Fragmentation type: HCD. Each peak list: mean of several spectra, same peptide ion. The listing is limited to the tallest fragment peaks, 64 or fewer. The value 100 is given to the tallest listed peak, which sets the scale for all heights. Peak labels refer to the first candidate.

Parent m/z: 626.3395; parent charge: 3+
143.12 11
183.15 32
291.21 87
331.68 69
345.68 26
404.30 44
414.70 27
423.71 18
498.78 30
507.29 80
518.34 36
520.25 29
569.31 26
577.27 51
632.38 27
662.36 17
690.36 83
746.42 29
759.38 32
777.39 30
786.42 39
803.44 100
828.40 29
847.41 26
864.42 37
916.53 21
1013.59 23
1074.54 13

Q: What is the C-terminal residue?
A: K = lysine.

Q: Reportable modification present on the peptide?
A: Yes, the peptide is modified: an iTRAQ 4-plex tag on the N-terminus, oxidation on M3 and an iTRAQ 4-plex tag on K15.

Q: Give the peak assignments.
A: 291.21 (y1); 404.30 (y2); 518.34 (y3); 632.38 (y4); 746.42 (y5); 803.44 (y6); 916.53 (y7); 1013.59 (y8); 507.29 (y8^2+); 520.25 (b3); 577.27 (b4); 690.36 (b5); 777.39 (b6); 864.42 (b7); 786.42 (y6-17); 498.78 (y8-17^2+); 759.38 (b6-18); 662.36 (a5)

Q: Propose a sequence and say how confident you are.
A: [iTRAQ4plex]-DLM[Oxidation]GISSPLGNNNIK[iTRAQ4plex]
Estimated probability: 99%

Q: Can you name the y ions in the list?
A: y1, y2, y3, y4, y5, y6, y7 and y8.

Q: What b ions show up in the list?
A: b3, b4, b5, b6 and b7.

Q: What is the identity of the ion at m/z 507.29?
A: What appears at m/z 507.29 is y8^2+, namely the last 8 residues (PLGNNNIK), charge 2+.